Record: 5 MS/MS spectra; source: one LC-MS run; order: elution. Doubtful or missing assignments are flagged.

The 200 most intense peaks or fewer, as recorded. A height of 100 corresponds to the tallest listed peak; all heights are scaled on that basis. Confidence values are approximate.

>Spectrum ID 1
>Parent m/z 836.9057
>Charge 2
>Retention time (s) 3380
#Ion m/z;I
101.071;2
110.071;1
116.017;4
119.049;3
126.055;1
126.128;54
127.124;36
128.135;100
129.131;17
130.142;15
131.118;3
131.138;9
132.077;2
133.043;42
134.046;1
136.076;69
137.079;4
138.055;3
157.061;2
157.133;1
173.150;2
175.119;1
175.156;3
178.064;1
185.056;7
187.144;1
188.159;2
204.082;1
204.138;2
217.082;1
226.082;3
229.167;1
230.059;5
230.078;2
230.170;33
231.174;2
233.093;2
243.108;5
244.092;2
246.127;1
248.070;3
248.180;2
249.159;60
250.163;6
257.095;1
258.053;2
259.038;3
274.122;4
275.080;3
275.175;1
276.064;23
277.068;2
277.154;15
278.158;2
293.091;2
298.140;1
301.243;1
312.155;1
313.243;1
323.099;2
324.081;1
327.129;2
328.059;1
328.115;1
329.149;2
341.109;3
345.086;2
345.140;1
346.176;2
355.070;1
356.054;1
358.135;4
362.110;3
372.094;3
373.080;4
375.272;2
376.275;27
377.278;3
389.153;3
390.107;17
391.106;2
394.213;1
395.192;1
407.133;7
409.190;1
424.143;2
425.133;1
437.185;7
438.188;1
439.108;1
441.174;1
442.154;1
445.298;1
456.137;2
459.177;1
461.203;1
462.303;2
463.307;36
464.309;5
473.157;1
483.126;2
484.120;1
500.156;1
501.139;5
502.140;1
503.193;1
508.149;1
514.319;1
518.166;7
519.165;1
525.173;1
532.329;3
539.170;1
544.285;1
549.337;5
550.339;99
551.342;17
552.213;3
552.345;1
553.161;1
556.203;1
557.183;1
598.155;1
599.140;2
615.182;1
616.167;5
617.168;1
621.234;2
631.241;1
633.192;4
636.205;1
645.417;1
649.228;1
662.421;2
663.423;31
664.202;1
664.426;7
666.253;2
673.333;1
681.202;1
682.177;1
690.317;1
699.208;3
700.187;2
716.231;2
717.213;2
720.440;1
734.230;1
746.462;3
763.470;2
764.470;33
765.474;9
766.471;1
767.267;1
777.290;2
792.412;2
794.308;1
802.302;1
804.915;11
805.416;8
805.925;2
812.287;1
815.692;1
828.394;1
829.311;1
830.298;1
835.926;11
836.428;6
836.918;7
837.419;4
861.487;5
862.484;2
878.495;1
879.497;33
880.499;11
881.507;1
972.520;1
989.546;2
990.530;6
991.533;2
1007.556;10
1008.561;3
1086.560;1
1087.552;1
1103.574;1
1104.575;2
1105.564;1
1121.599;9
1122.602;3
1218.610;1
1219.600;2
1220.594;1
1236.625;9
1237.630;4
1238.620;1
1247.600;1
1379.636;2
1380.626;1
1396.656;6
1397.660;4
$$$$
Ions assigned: 376.28: y1; 463.31: y2; 550.34: y3; 663.42: y4; 764.47: y5; 879.50: y6; 1007.56: y7; 1121.60: y8; 1236.63: y9; 1396.66: y10; 277.15: b2; 437.19: b3; 552.21: b4; 666.25: b5; 794.31: b6; 445.30: y2-H2O; 532.33: y3-H2O; 645.42: y4-H2O; 746.46: y5-H2O; 861.49: y6-H2O; 989.55: y7-H2O; 990.53: y7-NH3; 1104.58: y8-NH3; 1218.61: y9-H2O; 1219.60: y9-NH3; 1379.64: y10-NH3; 690.32: y10-NH3++; 649.23: b5-NH3; 777.29: b6-NH3; 249.16: a2; 409.19: a3; 828.39: p-NH3++; 217.08: int DT; 230.08: int DN; 243.11: int NQ; 244.09: int QD; 246.13: int IC[Carbamidomethyl]-CO; 248.07: int C[Carbamidomethyl]D-CO; 274.12: int IC[Carbamidomethyl]; 276.06: int C[Carbamidomethyl]D; 327.13: int QDT-H2O; 345.14: int QDT; 358.14: int DNQ; 390.11: int C[Carbamidomethyl]DN; 503.19: int IC[Carbamidomethyl]DN; 518.17: int C[Carbamidomethyl]DNQ; 101.07: imm Q; 133.04: imm C(cam); 136.08: imm Y; 230.17: intact tag; 126.13: reporter ion; 127.12: reporter ion; 128.14: reporter ion; 129.13: reporter ion; 130.14: reporter ion; 131.14: reporter ion; 134.05: imm C(cam) isotope; 137.08: imm Y isotope; 231.17: intact tag isotope; 250.16: a2 isotope; 277.07: int C[Carbamidomethyl]D isotope; 278.16: b2 isotope; 377.28: y1 isotope; 391.11: int C[Carbamidomethyl]DN isotope; 438.19: b3 isotope; 464.31: y2 isotope; 519.17: int C[Carbamidomethyl]DNQ isotope; 551.34: y3 isotope; 552.35: y3 2nd isotope; 664.43: y4 isotope; 765.47: y5 isotope; 766.47: y5 2nd isotope; 862.48: y6-H2O isotope; 880.50: y6 isotope; 881.51: y6 2nd isotope; 991.53: y7-NH3 isotope; 1008.56: y7 isotope; 1122.60: y8 isotope; 1220.59: y9-NH3 isotope; 1237.63: y9 isotope; 1397.66: y10 isotope
Peptide matches: {"YIC[Carbamidomethyl]DNQDTISSK[TMT6plex]": "confident, 99%"}
Formula: C67[13C]4H114N17[15N]O26S; Monoisotopic mass: 1671.7977 Da; Error: -0.5 ppm; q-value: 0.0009; Protein's organism: Bos taurus

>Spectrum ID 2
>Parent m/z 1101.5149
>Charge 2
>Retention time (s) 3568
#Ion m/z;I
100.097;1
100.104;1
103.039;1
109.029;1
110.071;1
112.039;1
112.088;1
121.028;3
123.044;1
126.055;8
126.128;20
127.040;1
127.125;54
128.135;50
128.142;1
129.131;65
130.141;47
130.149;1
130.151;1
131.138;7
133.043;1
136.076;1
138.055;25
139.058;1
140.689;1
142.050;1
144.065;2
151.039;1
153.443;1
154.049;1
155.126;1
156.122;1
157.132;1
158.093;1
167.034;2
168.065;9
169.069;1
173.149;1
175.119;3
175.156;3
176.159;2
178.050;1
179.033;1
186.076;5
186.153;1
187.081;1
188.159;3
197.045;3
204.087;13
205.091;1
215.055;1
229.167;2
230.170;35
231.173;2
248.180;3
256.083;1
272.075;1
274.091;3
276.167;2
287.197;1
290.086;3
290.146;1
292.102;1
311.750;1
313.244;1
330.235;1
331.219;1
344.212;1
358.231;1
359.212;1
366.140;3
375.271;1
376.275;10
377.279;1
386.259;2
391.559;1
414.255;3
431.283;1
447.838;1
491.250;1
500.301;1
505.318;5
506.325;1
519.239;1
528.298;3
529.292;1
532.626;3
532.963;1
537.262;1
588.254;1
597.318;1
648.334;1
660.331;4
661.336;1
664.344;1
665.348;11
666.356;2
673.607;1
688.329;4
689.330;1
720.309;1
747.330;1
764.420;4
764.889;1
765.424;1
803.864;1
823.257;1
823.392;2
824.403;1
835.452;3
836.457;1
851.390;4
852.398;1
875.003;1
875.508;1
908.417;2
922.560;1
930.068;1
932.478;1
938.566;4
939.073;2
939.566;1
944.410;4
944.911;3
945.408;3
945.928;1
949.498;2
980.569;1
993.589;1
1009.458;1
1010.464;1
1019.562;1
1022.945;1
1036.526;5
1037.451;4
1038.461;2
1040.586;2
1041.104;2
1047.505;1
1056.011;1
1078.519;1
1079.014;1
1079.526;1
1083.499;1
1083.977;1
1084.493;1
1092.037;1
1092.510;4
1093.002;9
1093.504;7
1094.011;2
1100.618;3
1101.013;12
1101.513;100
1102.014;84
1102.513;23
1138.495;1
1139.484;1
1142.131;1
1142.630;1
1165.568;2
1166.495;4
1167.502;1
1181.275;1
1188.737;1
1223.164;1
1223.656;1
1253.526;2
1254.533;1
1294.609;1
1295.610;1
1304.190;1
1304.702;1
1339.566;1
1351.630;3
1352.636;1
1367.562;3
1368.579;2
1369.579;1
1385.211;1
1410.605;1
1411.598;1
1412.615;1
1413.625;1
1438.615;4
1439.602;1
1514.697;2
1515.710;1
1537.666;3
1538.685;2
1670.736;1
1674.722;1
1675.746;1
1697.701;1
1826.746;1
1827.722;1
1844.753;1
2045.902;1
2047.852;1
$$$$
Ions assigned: 376.28: y1; 505.32: y2; 665.35: y3; 764.42: y4; 835.45: y5; 949.50: y6; 1036.53: y7; 1165.57: y8; 1294.61: y9; 1351.63: y10; 1514.70: y11; 1674.72: y12; 414.26: b2; 528.30: b3; 688.33: b4; 851.39: b5; 908.42: b6; 1037.45: b7; 1166.50: b8; 1253.53: b9; 1367.56: b10; 1438.62: b11; 1537.67: b12; 1697.70: b13; 1826.75: b14; 932.48: y6-NH3; 386.26: a2; 500.30: a3; 660.33: a4; 823.39: a5; 1009.46: a7; 1138.50: a8; 1339.57: a10; 1410.61: a11; 1092.51: p-H2O++; 1093.00: p-NH3++; 1101.51: p++; 133.04: imm C(cam); 136.08: imm Y; 230.17: intact tag; 126.13: reporter ion; 127.13: reporter ion; 128.14: reporter ion; 128.14: reporter ion; 129.13: reporter ion; 130.14: reporter ion; 130.15: reporter ion; 131.14: reporter ion; 231.17: intact tag isotope; 377.28: y1 isotope; 506.33: y2 isotope; 661.34: a4 isotope; 666.36: y3 isotope; 689.33: b4 isotope; 765.42: y4 isotope; 836.46: y5 isotope; 852.40: b5 isotope; 1010.46: a7 isotope; 1038.46: b7 isotope; 1093.50: p-NH3++ isotope; 1094.01: p-NH3++ 2nd isotope; 1102.01: p++ isotope; 1102.51: p++ 2nd isotope; 1167.50: b8 isotope; 1254.53: b9 isotope; 1295.61: y9 isotope; 1352.64: y10 isotope; 1411.60: a11 isotope; 1515.71: y11 isotope
Peptide matches: {"[TMT6plex]-PSNC[Carbamidomethyl]YGEESNAVC[Carbamidomethyl]EK[TMT6plex]": "confident, 99%"}
Formula: C85[13C]8H146N22[15N]2O33S2; Monoisotopic mass: 2201.0135 Da; Error: +0.8 ppm; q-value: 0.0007; Protein's organism: Bos taurus

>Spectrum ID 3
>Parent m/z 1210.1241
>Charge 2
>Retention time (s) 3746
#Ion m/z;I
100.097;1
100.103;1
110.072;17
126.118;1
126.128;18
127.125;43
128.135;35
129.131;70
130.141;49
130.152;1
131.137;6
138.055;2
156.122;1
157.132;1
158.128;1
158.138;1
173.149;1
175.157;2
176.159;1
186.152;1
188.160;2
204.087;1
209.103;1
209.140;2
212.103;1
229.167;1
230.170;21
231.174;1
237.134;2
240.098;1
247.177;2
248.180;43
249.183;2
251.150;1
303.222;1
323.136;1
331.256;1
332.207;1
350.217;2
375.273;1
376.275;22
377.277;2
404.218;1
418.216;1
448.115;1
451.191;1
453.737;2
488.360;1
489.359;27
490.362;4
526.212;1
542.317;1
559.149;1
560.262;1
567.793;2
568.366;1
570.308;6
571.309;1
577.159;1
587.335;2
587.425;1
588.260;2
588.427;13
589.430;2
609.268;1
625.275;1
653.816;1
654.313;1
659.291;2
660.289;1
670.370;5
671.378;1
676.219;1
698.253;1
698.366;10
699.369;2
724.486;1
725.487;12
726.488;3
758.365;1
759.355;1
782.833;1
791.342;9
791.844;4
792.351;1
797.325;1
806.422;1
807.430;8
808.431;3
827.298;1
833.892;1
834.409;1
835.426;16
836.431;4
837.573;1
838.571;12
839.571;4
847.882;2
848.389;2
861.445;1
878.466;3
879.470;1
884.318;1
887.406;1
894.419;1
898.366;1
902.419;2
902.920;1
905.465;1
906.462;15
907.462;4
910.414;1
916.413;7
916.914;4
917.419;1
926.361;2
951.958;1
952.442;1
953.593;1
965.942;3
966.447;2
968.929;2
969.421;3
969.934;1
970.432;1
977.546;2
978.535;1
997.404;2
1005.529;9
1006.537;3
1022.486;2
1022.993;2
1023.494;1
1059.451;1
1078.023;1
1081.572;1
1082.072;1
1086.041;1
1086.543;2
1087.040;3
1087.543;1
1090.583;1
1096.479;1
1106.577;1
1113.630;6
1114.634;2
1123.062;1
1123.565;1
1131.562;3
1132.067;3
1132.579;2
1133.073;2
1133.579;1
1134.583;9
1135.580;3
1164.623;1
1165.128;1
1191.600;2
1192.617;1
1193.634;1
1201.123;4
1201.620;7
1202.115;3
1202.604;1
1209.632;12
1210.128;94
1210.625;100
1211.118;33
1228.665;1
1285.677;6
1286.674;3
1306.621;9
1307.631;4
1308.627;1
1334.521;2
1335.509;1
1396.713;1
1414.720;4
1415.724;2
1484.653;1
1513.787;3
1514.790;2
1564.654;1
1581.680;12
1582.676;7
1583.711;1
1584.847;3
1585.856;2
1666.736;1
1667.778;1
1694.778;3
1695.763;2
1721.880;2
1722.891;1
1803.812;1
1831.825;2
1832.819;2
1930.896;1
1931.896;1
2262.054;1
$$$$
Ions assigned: 376.28: y1; 489.36: y2; 588.43: y3; 725.49: y4; 838.57: y5; 953.59: y6; 1113.63: y7; 1228.67: y8; 1285.68: y9; 1414.72: y10; 1513.79: y11; 1721.88: y13; 861.45: y13++; 587.34: b3; 698.37: b4; 835.43: b5; 906.46: b6; 1005.53: b7; 1134.58: b8; 567.79: b8++; 1191.60: b9; 1306.62: b10; 653.82: b10++; 1581.68: b12; 791.34: b12++; 1694.78: b13; 847.88: b13++; 1831.83: b14; 916.41: b14++; 1930.90: b15; 965.94: b15++; 1022.49: b16++; 1396.71: y10-H2O; 570.31: b3-NH3; 1564.65: b12-NH3; 782.83: b12-NH3++; 670.37: a4; 807.43: a5; 878.47: a6; 1106.58: a8; 1201.12: p-H2O++; 1201.62: p-NH3++; 1210.13: p++; 209.10: int HA; 209.14: int HV-CO; 237.13: int HV; 251.15: int IH; 350.22: int IHV; 448.12: int GDC[Carbamidomethyl]D; 110.07: imm H; 230.17: intact tag; 126.12: reporter ion; 126.13: reporter ion; 127.13: reporter ion; 128.14: reporter ion; 129.13: reporter ion; 130.14: reporter ion; 131.14: reporter ion; 231.17: intact tag isotope; 377.28: y1 isotope; 490.36: y2 isotope; 571.31: b3-NH3 isotope; 589.43: y3 isotope; 654.31: b10++ isotope; 671.38: a4 isotope; 699.37: b4 isotope; 726.49: y4 isotope; 791.84: b12++ isotope; 792.35: b12++ 2nd isotope; 808.43: a5 isotope; 836.43: b5 isotope; 839.57: y5 isotope; 848.39: b13++ isotope; 879.47: a6 isotope; 907.46: b6 isotope; 916.91: b14++ isotope; 917.42: b14++ 2nd isotope; 966.45: b15++ isotope; 1006.54: b7 isotope; 1022.99: b16++ isotope; 1023.49: b16++ 2nd isotope; 1114.63: y7 isotope; 1135.58: b8 isotope; 1202.12: p-NH3++ isotope; 1210.63: p++ isotope; 1211.12: p++ 2nd isotope; 1286.67: y9 isotope; 1307.63: b10 isotope; 1308.63: b10 2nd isotope; 1415.72: y10 isotope; 1514.79: y11 isotope; 1582.68: b12 isotope; 1722.89: y13 isotope; 1832.82: b14 isotope; 1931.90: b15 isotope
Peptide matches: {"[TMT6plex]-QQTQ[Ammonia-loss]HAVEGDC[Carbamidomethyl]DIHVLK[TMT6plex]": "possible, 55%", "[TMT6plex]-Q[Ammonia-loss]QTQHAVEGDC[Carbamidomethyl]DIHVLK[TMT6plex]": "unlikely, 10%", "[TMT6plex]-QQ[Ammonia-loss]TQHAVEGDC[Carbamidomethyl]DIHVLK[TMT6plex]": "unlikely, 10%"}

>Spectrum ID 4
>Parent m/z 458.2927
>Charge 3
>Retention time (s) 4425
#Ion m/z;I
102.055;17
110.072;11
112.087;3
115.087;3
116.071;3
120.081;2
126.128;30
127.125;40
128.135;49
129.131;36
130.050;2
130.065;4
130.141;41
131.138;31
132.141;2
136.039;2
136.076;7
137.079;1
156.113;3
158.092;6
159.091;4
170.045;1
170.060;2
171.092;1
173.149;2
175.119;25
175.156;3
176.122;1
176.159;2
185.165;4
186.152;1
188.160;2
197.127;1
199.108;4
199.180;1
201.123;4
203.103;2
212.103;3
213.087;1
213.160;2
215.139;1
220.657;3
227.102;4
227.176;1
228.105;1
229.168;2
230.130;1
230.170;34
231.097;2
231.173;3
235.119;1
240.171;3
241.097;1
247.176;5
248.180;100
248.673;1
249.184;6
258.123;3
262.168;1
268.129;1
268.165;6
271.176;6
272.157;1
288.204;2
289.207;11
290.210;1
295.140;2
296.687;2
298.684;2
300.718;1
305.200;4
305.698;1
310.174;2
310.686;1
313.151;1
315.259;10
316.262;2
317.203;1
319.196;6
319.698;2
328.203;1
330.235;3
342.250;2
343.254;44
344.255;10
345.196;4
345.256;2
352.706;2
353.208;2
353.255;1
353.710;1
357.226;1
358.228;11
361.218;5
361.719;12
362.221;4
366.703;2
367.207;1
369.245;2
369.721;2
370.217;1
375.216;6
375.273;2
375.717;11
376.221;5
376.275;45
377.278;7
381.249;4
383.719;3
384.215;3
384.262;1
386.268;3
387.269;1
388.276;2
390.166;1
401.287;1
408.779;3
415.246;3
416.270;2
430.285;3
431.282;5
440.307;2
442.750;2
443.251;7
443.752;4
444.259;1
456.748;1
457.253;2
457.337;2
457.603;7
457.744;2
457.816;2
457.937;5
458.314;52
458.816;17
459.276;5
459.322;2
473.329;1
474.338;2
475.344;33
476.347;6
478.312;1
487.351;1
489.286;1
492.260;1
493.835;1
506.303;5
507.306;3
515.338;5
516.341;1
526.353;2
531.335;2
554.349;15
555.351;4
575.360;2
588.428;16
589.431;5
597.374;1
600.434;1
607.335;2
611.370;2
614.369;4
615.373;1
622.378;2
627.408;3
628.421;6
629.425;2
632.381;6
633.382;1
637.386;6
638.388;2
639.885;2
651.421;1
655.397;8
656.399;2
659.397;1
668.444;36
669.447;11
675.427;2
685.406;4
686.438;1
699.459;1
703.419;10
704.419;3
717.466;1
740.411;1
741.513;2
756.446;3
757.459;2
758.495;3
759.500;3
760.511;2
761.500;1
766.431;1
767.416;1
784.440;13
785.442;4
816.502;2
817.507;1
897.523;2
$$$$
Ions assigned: 376.28: y1; 475.34: y2; 588.43: y3; 717.47: y4; 343.25: b1; 440.31: b2; 554.35: b3; 655.40: b4; 784.44: b5; 897.52: b6; 699.46: y4-H2O; 506.30: y7-H2O++; 637.39: b4-H2O; 766.43: b5-H2O; 767.42: b5-NH3; 315.26: a1; 526.35: a3; 756.45: a5; 686.44: p++; 295.14: int PNT-H2O; 313.15: int PNT; 443.25: int TELV; 102.06: imm E; 230.17: intact tag; 126.13: reporter ion; 127.13: reporter ion; 128.14: reporter ion; 129.13: reporter ion; 130.14: reporter ion; 131.14: reporter ion; 132.14: reporter ion isotope; 231.17: intact tag isotope; 316.26: a1 isotope; 344.26: b1 isotope; 345.26: b1 2nd isotope; 377.28: y1 isotope; 444.26: int TELV isotope; 476.35: y2 isotope; 555.35: b3 isotope; 589.43: y3 isotope; 638.39: b4-H2O isotope; 656.40: b4 isotope; 785.44: b5 isotope
Peptide matches: {"[TMT6plex]-LPNTELVK[TMT6plex] via the M+1 peak": "confident, 99%"}
Formula: C57[13C]8H112N12[15N]2O17; Monoisotopic mass: 1370.8539 Da; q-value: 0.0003; Protein's organism: Bos taurus

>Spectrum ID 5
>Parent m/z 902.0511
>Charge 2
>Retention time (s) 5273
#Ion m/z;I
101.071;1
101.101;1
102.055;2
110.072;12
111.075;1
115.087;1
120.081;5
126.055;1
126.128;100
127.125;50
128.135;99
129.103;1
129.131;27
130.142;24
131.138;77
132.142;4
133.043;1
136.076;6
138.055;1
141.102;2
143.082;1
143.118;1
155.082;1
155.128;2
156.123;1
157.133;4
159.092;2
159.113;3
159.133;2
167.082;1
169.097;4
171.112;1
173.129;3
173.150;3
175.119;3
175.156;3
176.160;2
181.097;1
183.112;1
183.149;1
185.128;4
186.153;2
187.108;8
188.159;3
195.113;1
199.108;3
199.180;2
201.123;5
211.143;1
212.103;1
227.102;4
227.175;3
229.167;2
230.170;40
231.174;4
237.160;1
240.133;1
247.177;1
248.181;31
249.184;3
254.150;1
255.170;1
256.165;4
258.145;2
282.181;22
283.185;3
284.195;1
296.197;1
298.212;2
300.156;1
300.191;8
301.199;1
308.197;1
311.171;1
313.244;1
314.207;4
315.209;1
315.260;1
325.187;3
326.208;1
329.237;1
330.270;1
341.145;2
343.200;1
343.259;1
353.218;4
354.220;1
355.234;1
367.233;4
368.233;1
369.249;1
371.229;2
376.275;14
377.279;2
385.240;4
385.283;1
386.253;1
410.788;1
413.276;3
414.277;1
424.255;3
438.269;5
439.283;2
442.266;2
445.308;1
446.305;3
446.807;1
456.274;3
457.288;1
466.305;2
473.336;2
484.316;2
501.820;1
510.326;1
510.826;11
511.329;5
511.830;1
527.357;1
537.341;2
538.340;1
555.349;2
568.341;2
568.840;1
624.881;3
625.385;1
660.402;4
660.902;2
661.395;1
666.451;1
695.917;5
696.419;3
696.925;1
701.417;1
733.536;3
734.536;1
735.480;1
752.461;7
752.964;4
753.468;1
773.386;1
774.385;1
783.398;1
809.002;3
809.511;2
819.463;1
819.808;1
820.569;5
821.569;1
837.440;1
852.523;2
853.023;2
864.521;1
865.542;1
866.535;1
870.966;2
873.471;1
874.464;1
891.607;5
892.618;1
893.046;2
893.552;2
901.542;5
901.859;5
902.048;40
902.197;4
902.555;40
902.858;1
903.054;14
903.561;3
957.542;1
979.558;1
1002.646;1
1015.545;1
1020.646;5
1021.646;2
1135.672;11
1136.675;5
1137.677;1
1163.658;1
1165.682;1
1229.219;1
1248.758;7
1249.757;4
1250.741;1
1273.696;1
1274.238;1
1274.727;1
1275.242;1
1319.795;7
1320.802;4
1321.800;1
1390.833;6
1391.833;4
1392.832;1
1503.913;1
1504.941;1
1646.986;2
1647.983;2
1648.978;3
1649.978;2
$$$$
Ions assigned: 376.28: y1; 733.54: y2; 820.57: y3; 891.61: y4; 1020.65: y5; 1135.67: y6; 568.34: y6++; 1248.76: y7; 624.88: y7++; 1319.80: y8; 660.40: y8++; 1390.83: y9; 695.92: y9++; 1503.91: y10; 752.46: y10++; 809.00: y11++; 852.52: y12++; 187.11: b2; 300.19: b3; 413.28: b4; 484.32: b5; 555.35: b6; 1002.65: y5-H2O; 169.10: b2-H2O; 282.18: b3-H2O; 466.31: b5-H2O; 537.34: b6-H2O; 159.11: a2; 385.28: a4; 527.36: a6; 893.05: p-H2O++; 902.05: p++; 256.17: int LAA; 296.20: int SIL-H2O; 298.21: int ILA; 300.16: int AID; 314.21: int SIL; 369.25: int ILAA; 102.06: imm E; 230.17: intact tag; 126.13: reporter ion; 127.13: reporter ion; 128.14: reporter ion; 129.13: reporter ion; 130.14: reporter ion; 131.14: reporter ion; 132.14: reporter ion isotope; 231.17: intact tag isotope; 283.19: b3-H2O isotope; 315.21: int SIL isotope; 377.28: y1 isotope; 414.28: b4 isotope; 538.34: b6-H2O isotope; 568.84: y6++ isotope; 625.39: y7++ isotope; 660.90: y8++ isotope; 696.42: y9++ isotope; 696.93: y9++ 2nd isotope; 734.54: y2 isotope; 752.96: y10++ isotope; 753.47: y10++ 2nd isotope; 809.51: y11++ isotope; 821.57: y3 isotope; 853.02: y12++ isotope; 892.62: y4 isotope; 893.55: p-H2O++ isotope; 902.56: p++ isotope; 903.05: p++ 2nd isotope; 903.56: p++ 3rd isotope; 1021.65: y5 isotope; 1136.68: y6 isotope; 1137.68: y6 2nd isotope; 1249.76: y7 isotope; 1320.80: y8 isotope; 1321.80: y8 2nd isotope; 1391.83: y9 isotope; 1392.83: y9 2nd isotope
Peptide matches: {"VSILAAIDEASK[TMT6plex]K[TMT6plex]": "confident, 99%"}
Formula: C75[13C]8H145N17[15N]2O24; Monoisotopic mass: 1802.0919 Da; Error: -2.4 ppm; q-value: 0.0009; Protein's organism: Bos taurus

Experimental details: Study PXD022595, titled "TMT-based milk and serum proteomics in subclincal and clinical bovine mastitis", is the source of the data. Origin (species): Bos taurus. Conditions of this sample: material: serum. The protease used was trypsin. Instrument of acquisition: Q Exactive.